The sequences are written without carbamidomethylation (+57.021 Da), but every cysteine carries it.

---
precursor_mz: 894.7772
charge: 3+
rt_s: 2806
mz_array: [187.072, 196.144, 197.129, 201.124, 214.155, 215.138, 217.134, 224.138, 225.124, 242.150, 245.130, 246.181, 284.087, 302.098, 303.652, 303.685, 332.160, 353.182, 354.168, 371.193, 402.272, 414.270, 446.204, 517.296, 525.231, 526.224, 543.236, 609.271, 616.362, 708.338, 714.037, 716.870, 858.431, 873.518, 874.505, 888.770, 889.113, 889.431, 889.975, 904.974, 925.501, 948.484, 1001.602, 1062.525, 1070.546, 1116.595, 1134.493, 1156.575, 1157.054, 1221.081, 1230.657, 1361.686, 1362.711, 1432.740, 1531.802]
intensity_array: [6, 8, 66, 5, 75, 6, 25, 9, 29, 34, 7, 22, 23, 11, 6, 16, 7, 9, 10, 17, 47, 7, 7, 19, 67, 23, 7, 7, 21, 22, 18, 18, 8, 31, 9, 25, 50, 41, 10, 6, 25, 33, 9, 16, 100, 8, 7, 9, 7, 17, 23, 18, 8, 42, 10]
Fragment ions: 246.18: y2 +VK; 402.27: y4 +GV; 517.30: y5 +D; 616.36: y6 +V; 873.52: y9 +GSI; 1001.60: y10 +K; 1230.66: y12 +ND; 1361.69: y13 +M; 1432.74: y14 +A; 716.87: y14(2+); 1531.80: y15 +V; 904.97: y17(2+) +NY; 948.48: y18(2+) +S; 1070.55: y20(2+) +PF; 1156.58: y22(2+) +GD; 1221.08: y23(2+) +E; 242.15: b2 +QL; 371.19: b3 +E; 543.24: b5 +GD; 224.14: b2-H2O; 225.12: b2-NH3; 353.18: b3-H2O; 354.17: b3-NH3; 525.23: b5-H2O; 526.22: b5-NH3; 1134.49: b10-NH3; 214.16: a2; 888.77: p-H2O(3+); 889.11: p-NH3(3+); 187.07: EG internal; 201.12: SI internal; 217.13: PF-CO internal; 245.13: PF internal; 284.09: EGD-H2O internal; 302.10: EGD internal; 332.16: PFS internal; 446.20: PFSN internal; 609.27: PFSNY internal; 708.34: PFSNYV internal
Best hit: QLEGDPFSNYVAMNDKGSIVDGVVK - 0.99
Modifications: none
Chemical formula: C117H184N30O40S
Calculated mass: 2681.3007 Da
Mass error: +3.4 ppm
Bond coverage: 15 of 24
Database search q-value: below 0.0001
Precursor neutral mass: 2681.310 Da
Order taken from the database: Q1-L2, G4-D5, P6-F7, N9-Y10, N14-D15, G17-I19, G22-V23, V24-K25

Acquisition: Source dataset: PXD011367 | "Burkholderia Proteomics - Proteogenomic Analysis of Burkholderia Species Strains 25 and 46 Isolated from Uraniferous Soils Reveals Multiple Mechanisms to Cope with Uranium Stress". The sample analysed here came from Burkholderia sp. H5.7(2011). Sample details: strain: SRS-46; genome: SAMN08567954; material: cells; treatment: uranyl nitrate; dose: 1000 µM uranium; time: 1 day; medium: 4 M medium with 0.04% yeast extract. Protease for the digest: trypsin. Instrument = Q Exactive.